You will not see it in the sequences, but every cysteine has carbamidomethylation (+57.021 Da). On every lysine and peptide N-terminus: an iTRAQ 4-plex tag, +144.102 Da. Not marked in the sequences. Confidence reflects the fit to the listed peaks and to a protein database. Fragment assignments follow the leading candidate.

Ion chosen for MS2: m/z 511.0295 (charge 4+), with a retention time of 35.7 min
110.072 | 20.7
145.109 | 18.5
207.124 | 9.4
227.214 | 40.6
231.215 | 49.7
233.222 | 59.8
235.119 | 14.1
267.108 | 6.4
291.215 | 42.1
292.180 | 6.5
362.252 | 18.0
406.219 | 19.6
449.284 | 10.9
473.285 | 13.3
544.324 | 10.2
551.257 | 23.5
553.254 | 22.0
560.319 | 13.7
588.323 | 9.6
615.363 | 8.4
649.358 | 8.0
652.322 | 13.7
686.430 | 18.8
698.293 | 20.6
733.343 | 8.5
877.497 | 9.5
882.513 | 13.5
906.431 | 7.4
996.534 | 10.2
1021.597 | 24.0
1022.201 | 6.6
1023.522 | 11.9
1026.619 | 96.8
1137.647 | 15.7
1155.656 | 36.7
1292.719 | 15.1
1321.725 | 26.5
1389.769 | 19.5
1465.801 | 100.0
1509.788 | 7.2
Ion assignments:
y1 +K	291.215
y2 +A	362.252
y5 +PVQ	686.430
y8 +PSR	1026.619
y9 +E	1155.656
y10 +H	1292.719
y11 +P	1389.769
b1 +F	292.180
b2 +N	406.219
b3 +M(+15.99)	553.254
b4 +V	652.322
y3-NH3	473.285
y9-H2O	1137.647
b4-CH4SO	588.323
internal-PH-CO	207.124
internal-PH	235.119
internal-HE	267.108
imm(H)	110.072
tag ion	145.109
Match: FNM(+15.99)VPHEPSRPVQAK (prob. 99%)
Formula: C85[13C]6H145N25[15N]2O24S | Theoretical neutral mass: 2040.0819 Da | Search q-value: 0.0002 | Neutral mass: 2040.089 Da | Order not shown by the fragments: P8-R10, P11-Q13

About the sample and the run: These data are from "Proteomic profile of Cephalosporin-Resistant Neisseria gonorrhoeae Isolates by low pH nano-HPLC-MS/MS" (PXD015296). Taxonomy: Neisseria gonorrhoeae. Cells grown 20 h on GC agar, lysed in urea/SDS with sonication, reduced, alkylated, acetone-precipitated, trypsin-digested, iTRAQ 4plex labelled and pooled; high-pH RP fractionation into 12 fractions; nano-LC C18 on Q Exactive. The peptides come from proteins digested with trypsin. Data acquired on Q Exactive.